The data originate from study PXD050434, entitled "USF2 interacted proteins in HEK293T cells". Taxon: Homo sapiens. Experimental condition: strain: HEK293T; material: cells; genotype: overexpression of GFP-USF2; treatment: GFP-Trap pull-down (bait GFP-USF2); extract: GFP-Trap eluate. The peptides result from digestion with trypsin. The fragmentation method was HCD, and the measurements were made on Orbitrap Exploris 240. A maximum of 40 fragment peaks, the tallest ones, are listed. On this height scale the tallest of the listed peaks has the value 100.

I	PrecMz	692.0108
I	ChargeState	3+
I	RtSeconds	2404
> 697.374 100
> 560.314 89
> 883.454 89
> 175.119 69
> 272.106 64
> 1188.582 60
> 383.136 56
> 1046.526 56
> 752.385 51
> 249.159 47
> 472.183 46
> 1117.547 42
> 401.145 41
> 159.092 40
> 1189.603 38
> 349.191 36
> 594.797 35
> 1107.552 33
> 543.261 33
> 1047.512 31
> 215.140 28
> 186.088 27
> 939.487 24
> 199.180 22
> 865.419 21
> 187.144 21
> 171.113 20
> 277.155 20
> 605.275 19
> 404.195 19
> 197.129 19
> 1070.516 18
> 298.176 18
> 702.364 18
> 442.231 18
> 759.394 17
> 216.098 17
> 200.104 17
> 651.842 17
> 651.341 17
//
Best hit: C[+39.9949]KEAVTTIAAYWHGTQVR (0.75); alternatively none of these (0.25)
Measured neutral mass: 2073.011 Da
Ions assigned: immonium W = 159.092, AV internal = 171.113, y1 = 175.119, TI-CO internal = 187.144, TI-H2O internal = 197.129, TI internal = 215.140, b2 = 272.106, y6++ = 349.191, b3-H2O = 383.136, b3 = 401.145, y7++ = 442.231, b4 = 472.183, y5 = 560.314, y10++ = 594.797, y11++ = 651.341, y11++ iso1 = 651.842, y6 = 697.374, y13++ = 752.385, y7 = 883.454, y8 = 1046.526, y9 = 1117.547, y10 = 1188.582